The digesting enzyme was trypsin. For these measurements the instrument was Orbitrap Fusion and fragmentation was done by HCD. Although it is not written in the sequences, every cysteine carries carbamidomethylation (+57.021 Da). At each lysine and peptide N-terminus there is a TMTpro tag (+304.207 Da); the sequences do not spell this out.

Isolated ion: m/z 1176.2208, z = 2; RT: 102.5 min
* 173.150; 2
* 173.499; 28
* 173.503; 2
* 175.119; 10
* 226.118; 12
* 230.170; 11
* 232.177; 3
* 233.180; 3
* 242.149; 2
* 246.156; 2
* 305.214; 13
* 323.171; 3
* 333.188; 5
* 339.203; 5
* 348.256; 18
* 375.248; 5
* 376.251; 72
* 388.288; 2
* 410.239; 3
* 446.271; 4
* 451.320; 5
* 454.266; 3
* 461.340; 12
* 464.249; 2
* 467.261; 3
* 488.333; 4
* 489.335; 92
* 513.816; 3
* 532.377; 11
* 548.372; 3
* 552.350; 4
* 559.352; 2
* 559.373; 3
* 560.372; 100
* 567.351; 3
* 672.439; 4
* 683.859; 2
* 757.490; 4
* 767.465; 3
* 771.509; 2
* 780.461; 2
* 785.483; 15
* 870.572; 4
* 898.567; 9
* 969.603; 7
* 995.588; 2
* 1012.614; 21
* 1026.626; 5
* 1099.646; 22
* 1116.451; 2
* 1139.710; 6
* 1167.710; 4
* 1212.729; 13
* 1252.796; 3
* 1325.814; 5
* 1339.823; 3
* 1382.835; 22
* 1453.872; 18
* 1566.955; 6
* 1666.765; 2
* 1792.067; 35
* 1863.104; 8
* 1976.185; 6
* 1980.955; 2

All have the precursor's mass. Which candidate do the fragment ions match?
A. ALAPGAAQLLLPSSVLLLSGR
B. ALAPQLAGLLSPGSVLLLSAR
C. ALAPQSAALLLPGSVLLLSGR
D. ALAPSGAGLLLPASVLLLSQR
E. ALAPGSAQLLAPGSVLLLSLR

B: ALAPQLAGLLSPGSVLLLSAR.

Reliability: 0.99
Annotated peaks:
175.119 y1
226.118 int PQ
242.149 int QL
246.156 y2
305.214 cleaved tag
333.188 y3
339.203 int PQL
348.256 a1
376.251 b1
410.239 int LAPQ
446.271 y4
454.266 int PGSVL
461.340 a2
467.261 int PQLAG
489.335 b2
532.377 a3
559.352 y5
560.372 b3
567.351 int PGSVLL
672.439 y6
757.490 a5
767.465 b5-H2O
771.509 y7
785.483 b5
870.572 a6
898.567 b6
969.603 b7
995.588 y10-NH3
1012.614 y10
1026.626 b8
1099.646 y11
1139.710 b9
1167.710 parent-NH3 2+
1212.729 y12
1252.796 b10
1325.814 y13
1339.823 b11
1382.835 y14
1453.872 y15
1566.955 y16
1792.067 y18
1863.104 y19
1976.185 y20